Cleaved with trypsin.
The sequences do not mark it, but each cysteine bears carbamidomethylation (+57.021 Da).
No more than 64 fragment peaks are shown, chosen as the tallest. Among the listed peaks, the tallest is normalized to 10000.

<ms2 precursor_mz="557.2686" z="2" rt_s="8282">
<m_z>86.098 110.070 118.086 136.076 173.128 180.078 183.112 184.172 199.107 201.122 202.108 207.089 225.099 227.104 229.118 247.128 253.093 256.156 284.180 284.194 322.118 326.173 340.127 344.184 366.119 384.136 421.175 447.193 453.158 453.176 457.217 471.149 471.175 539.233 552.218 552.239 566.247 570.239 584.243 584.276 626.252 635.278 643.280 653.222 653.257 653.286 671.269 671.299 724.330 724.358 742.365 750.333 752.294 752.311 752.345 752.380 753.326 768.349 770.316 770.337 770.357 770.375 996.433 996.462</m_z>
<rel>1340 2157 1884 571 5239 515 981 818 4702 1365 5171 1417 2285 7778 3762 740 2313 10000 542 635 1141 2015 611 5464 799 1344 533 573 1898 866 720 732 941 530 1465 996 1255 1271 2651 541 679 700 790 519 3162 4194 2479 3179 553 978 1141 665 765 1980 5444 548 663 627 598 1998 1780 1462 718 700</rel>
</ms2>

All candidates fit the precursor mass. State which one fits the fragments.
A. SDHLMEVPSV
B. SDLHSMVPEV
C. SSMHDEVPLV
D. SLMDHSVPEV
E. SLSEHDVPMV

Answer: D

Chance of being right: 99%
Assignments:
86.098 imm L/I
110.070 imm H
118.086 y1
173.128 a2
183.112 b2-H2O
201.122 b2
229.118 y2-H2O
247.128 y2
322.118 internal-DHS-H2O
326.173 y3-H2O
340.127 internal-DHS
344.184 y3
384.136 internal-MDH
447.193 b4
457.217 y8²⁺
566.247 b5-H2O
584.243 b5
643.280 a6
653.257 b6-H2O
671.269 b6
752.345 b7-H2O
770.357 b7
996.433 b9